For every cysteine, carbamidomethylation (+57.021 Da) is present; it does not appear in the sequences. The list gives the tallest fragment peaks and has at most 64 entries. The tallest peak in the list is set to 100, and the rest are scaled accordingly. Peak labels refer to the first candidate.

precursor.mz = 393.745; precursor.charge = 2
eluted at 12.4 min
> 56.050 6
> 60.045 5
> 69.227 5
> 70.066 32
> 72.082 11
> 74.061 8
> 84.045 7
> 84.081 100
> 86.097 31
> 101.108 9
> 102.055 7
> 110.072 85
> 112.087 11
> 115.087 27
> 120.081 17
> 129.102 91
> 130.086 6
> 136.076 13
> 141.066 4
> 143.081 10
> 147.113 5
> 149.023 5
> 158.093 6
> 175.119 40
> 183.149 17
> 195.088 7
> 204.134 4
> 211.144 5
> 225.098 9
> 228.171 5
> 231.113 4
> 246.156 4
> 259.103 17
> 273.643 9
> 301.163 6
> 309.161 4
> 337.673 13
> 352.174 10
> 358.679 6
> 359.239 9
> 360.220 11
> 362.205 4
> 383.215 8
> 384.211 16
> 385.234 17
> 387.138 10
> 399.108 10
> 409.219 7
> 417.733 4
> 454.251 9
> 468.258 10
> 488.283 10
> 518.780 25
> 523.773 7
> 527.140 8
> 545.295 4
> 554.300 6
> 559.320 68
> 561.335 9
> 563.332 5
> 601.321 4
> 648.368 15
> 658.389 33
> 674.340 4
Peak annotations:
  72.082 imm V
  84.045 imm E-H2O
  84.081 imm K-NH3
  86.097 imm L/I
  101.108 a1
  102.055 imm E
  112.087 imm R-NH3
  158.093 y1-NH3
  175.119 y1
  211.144 b2-NH3
  228.171 b2
  359.239 y3
  385.234 precursor-NH3++
  488.283 y4
  559.320 y5
  658.389 y6
Peptide matches: {"KVAEAIR": 0.99}
Calculated mass: 785.4759 Da; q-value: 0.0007

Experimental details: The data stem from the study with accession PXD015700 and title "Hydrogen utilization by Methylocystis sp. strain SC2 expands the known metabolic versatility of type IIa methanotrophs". Source species: Methylocystis hydrogenophila. Recorded for this sample: strain: SC2; material: cells. The protease here was trypsin. Spectra were acquired on Q Exactive.